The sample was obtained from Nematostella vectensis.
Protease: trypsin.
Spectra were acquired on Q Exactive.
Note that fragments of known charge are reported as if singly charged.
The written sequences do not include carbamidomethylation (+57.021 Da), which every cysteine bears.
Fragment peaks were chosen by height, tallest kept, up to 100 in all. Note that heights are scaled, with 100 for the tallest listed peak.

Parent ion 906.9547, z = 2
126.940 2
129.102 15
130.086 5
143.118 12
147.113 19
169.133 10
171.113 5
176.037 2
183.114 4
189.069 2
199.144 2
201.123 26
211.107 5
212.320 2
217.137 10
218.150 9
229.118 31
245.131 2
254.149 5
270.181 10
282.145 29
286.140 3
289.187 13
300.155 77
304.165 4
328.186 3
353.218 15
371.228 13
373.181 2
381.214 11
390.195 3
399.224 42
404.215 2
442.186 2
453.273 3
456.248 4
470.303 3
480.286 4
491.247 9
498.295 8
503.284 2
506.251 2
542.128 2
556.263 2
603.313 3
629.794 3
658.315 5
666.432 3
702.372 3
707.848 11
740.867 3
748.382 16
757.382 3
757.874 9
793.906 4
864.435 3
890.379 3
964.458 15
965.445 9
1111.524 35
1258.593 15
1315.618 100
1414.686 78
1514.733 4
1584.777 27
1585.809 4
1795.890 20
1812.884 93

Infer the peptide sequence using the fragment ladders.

At charge 2+, a precursor m/z of 906.9547 gives a neutral mass of 1811.895 Da.

Stepping through the y ions from the C-terminus, beginning from water plus a proton (19.018):
y1 147.113: +128.095 = K
y2 218.150: +71.037 = A
y3 289.187: +71.037 = A
y4 404.215: +115.028 = D
y5 491.247: +87.032 = S
y7 748.382: +257.135 = perhaps A + W, or E + K, or R + T (order unknown)
y9 964.458: +216.076 = perhaps D + T, or E + S (order unknown)
y10 1111.524: +147.066 = F
y11 1258.593: +147.069 = F
y12 1315.618: +57.025 = G
y13 1414.686: +99.068 = V
y15 1584.777: +170.091 = perhaps A + V, or G + L/I (order unknown)
Interval from the last y ion to the full peptide (MH+): 228.13 = perhaps D + L/I, or E + V (order unknown)

b ladder as read from the N-terminus, with a proton (1.007) as the base:
b2 229.118: +228.111 = perhaps D + L/I, or E + V, or M + P (order unknown)
b3 300.155: +71.037 = A
b4 399.224: +99.069 = V
b5 498.295: +99.071 = V

From these steps alone: [228.111]AVVGFF[216.076][257.135]SDAAK.

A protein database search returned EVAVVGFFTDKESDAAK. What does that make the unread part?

228.111 Da is EV, whose residues add up to 228.111.
216.076 Da is TD, whose residues add up to 216.075.
257.135 Da is KE, whose residues add up to 257.138.
Total: 1811.894 Da calculated, 1811.895 Da from the precursor.

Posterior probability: 0.99
Identified fragments: 147.113 is y1, 218.150 is y2, 289.187 is y3, 404.215 is y4, 491.247 is y5, 748.382 is y7, 964.458 is y9, 1111.524 is y10, 556.263 is y10^2+, 1258.593 is y11, 629.794 is y11^2+, 1315.618 is y12, 658.315 is y12^2+, 1414.686 is y13, 707.848 is y13^2+, 757.382 is y14^2+, 1584.777 is y15, 229.118 is b2, 300.155 is b3, 399.224 is b4, 498.295 is b5, 129.102 is y1-18, 130.086 is y1-17, 211.107 is b2-18, 282.145 is b3-18, 381.214 is b4-18, 480.286 is b5-18, 201.123 is a2, 371.228 is a4, 143.118 is int(VA-28), 171.113 is int(VA), 199.144 is int(VV), 270.181 is int(VAV), 304.165 is int(VGF)